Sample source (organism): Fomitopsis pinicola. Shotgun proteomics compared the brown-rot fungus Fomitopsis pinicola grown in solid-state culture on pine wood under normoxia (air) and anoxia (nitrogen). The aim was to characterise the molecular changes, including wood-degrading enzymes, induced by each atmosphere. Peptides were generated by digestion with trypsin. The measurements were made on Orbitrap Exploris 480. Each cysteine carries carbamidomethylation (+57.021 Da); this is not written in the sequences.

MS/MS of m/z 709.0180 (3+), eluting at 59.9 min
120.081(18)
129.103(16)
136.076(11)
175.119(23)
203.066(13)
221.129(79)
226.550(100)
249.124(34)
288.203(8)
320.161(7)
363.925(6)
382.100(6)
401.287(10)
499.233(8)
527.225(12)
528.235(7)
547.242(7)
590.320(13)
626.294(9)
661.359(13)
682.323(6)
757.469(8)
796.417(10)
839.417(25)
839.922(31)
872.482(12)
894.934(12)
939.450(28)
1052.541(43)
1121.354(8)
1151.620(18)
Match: TFAQPEYHVIYDAGASSIR (confidence 0.99)
Calculated mass: 2124.0276 Da; Mass error: +2.1 ppm; Explained intensity: 61%; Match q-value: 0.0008; Measured neutral mass: 2124.032 Da; Residues the ladder does not order: T1-F2, P5-V9, Y11-D12, G14-S17
Fragment matches: y1 = 175.119; y2 = 288.203; y6 = 590.320; y7 = 661.359; y9 = 939.450; y10 = 1052.541; y15²⁺ = 839.417; b2 = 249.124; b3 = 320.161; y16-NH3²⁺ = 894.934; a2 = 221.129; int. PEYH = 527.225; int. PEYHV = 626.294; Imm-F = 120.081; Imm-Y = 136.076; y15²⁺ iso1 = 839.922